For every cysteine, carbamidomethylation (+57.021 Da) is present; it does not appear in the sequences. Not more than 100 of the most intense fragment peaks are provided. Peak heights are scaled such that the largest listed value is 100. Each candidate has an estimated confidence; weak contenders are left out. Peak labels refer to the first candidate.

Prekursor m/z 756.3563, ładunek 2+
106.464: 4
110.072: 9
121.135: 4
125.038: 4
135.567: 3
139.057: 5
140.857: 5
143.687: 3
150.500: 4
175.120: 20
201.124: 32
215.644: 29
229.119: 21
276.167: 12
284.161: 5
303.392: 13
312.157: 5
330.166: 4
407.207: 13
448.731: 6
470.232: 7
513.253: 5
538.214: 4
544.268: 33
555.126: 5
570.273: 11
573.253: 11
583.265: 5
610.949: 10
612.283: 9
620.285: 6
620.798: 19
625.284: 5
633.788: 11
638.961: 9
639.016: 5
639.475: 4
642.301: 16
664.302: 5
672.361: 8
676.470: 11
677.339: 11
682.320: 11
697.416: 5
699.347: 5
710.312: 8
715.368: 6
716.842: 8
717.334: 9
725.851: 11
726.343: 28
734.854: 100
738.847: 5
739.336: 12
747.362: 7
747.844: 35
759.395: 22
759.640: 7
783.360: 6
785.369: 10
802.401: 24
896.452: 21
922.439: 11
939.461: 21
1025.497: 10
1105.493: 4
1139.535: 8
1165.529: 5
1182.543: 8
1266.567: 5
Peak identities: 175.120 = y1+ +R; 276.167 = y2+ +T; 407.207 = y3+ +M; 544.268 = y4+ +H; 715.368 = y5+ +K[Carbamyl]; 802.401 = y6+ +S; 939.461 = y7+ +H; 470.232 = y7++; 1182.543 = y9+ +NE; 642.301 = y10++ +T; 229.119 = b2+ +DL; 330.166 = b3+ +T; 573.253 = b5+ +NE; 710.312 = b6+ +H; 785.369 = y6-NH3+; 922.439 = y7-NH3+; 1165.529 = y9-NH3+; 583.265 = y9-NH3++; 1266.567 = y10-NH3+; 633.788 = y10-NH3++; 312.157 = b3-H2O+; 201.124 = a2+; 682.320 = a6+; 747.844 = prec-NH3++; 110.072 = imm. H
Likeliest peptide: DLTNEHSK[Carbamyl]HMTR [90%]
Monoisotopic mass: 1510.6947 Da | Mass error: +2.2 ppm | Cleavages seen: 9 of 11 | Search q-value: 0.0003 | Protein: Small ribosomal subunit protein eS1 (rps3ae, Q6LZG0) | Organism: Methanococcus maripaludis | Stretches of unproven order: D1-L2, N4-E5

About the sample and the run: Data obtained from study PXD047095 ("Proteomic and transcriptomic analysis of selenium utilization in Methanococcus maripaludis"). Species: Methanococcus maripaludis. Experimental condition: strain: JJ (DSM 2067); genome: CP026606; material: cells; medium: McSe medium. Proteins were proteolysed with trypsin. For these measurements the instrument was Q Exactive and fragmentation was done by HCD.